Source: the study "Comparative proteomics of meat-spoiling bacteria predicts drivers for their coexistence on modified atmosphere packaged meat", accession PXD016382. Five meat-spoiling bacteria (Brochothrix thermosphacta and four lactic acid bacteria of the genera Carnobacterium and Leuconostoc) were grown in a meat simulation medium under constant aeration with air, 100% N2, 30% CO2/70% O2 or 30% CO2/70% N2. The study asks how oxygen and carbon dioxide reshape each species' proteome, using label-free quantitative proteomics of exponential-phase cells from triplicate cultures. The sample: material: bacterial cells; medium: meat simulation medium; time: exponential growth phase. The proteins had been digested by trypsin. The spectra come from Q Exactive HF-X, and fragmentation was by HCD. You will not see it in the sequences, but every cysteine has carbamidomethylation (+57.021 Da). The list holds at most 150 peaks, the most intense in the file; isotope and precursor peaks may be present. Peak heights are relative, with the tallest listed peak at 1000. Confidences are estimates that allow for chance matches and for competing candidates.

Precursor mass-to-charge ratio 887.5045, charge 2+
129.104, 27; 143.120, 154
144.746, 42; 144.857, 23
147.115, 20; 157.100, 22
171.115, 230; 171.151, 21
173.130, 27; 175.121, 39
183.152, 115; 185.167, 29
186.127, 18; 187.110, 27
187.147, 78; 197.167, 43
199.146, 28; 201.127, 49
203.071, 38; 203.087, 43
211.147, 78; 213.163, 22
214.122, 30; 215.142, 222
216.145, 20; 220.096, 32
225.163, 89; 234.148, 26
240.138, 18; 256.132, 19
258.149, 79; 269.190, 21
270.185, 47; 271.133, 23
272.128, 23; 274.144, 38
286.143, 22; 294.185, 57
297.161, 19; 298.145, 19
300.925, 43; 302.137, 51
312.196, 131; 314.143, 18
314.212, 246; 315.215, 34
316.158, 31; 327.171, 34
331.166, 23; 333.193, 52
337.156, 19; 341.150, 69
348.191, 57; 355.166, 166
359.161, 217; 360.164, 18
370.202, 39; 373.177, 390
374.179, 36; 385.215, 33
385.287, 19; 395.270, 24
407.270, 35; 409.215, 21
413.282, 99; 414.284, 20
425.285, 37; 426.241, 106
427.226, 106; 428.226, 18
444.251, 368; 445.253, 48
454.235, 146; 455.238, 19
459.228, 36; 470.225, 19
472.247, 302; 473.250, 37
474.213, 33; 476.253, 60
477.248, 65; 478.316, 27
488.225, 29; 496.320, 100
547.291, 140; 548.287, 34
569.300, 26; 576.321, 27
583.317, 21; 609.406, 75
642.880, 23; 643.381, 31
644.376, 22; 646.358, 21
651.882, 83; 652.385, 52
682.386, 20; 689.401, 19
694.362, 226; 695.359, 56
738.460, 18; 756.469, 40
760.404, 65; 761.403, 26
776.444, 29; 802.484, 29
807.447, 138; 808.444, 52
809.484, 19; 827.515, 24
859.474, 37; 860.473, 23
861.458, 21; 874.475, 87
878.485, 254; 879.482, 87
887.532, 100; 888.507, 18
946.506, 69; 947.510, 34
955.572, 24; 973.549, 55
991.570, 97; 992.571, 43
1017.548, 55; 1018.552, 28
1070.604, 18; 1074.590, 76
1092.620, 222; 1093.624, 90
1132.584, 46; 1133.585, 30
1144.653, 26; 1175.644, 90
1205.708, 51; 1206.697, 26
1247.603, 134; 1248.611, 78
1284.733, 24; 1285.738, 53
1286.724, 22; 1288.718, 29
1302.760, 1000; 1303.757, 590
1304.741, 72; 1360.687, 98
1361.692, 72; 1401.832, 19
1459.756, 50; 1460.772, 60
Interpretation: GLSDVPITIAIFAQNSK [0.99]
Modified residues: none
Theoretical neutral mass: 1772.9672 Da
Mass error: +15.3 ppm
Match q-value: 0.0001
Taxon: Brochothrix thermosphacta
Explained peaks: 129.10 -> y1-H2O, 143.12 -> a2, 147.12 -> y1, 171.12 -> b2, 173.13 -> internal LS-CO, 183.15 -> internal PI-CO, 201.13 -> internal LS, 211.15 -> internal PI, 234.15 -> y2, 240.14 -> b3-H2O, 258.15 -> b3, 294.19 -> internal PIT-H2O, 302.14 -> internal SDV, 312.20 -> internal PIT, 331.17 -> y3-NH3, 348.19 -> y3, 355.17 -> b4-H2O, 373.18 -> b4, 374.18 -> b4 13C, 444.25 -> a5, 445.25 -> a5 13C, 454.24 -> b5-H2O, 455.24 -> b5-H2O 13C, 459.23 -> y4-NH3, 472.25 -> b5, 473.25 -> b5 13C, 476.25 -> y4, 496.32 -> internal PITIA, 547.29 -> y5, 569.30 -> b6, 609.41 -> internal PITIAI, 642.88 -> y12-H2O^2, 643.38 -> y12-H2O^2 13C, 651.88 -> y12^2, 652.39 -> y12^2 13C, 682.39 -> b7, 694.36 -> y6, 695.36 -> y6 13C, 807.45 -> y7, 808.44 -> y7 13C, 861.46 -> y8-NH3, 878.49 -> y8, 879.48 -> y8 13C, 991.57 -> y9, 992.57 -> y9 13C, 1092.62 -> y10, 1093.62 -> y10 13C, 1205.71 -> y11, 1285.74 -> y12-NH3, 1302.76 -> y12, 1303.76 -> y12 13C, 1401.83 -> y13
Another precursor seems to contribute: TLVVIDDASVNAEISAR (2+), giving 175.12 -> y1, 215.14 -> b2, 314.21 -> b3, 333.19 -> y3, 413.28 -> b4, 646.36 -> y6, 760.40 -> y7, 859.47 -> y8, 946.51 -> y9, 1017.55 -> y10, 1247.60 -> y12, 1360.69 -> y13, 1459.76 -> y14